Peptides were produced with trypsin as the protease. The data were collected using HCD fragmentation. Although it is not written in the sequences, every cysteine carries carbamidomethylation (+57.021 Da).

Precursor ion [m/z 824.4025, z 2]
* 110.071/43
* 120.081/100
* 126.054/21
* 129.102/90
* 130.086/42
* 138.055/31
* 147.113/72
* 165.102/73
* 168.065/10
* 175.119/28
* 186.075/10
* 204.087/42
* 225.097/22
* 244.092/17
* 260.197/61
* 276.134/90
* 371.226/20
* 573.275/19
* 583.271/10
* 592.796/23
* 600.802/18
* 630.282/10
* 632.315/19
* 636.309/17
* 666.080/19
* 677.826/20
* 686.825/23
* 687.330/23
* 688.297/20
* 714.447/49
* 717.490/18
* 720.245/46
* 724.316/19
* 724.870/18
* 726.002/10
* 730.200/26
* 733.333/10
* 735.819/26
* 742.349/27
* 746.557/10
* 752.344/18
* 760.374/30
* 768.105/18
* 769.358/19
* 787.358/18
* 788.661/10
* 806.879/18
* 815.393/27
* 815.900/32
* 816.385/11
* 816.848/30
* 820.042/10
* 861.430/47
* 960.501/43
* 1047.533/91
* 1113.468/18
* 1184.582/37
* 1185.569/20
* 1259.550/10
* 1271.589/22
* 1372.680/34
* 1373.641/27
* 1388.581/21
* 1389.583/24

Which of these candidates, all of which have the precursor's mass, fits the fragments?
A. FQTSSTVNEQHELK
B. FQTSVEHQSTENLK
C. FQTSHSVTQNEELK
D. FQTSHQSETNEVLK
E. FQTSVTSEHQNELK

Final answer: C, FQTSHSVTQNEELK. The b and y ions that match come to 11 for A, 10 for B, 18 for C, 10 for D and 12 for E.

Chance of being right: 0.99
Fragment ions:
110.071 → imm. H
120.081 → imm. F
129.102 → y1-H2O
130.086 → y1-NH3
147.113 → y1
225.097 → internal SH
244.092 → internal NE
260.197 → y2
276.134 → b2
371.226 → y3-H2O
583.271 → b5-H2O
592.796 → y10++
630.282 → b11++
632.315 → y5
636.309 → y11++
677.826 → y12-H2O++
686.825 → y12++
687.330 → y12++ isotope
688.297 → b6
742.349 → b13-H2O++
760.374 → y6
769.358 → b7-H2O
787.358 → b7
815.393 → prec-H2O++
815.900 → prec-NH3++
861.430 → y7
960.501 → y8
1047.533 → y9
1113.468 → b10-NH3
1184.582 → y10
1259.550 → b11
1271.589 → y11
1372.680 → y12
1388.581 → b12
1389.583 → b12 isotope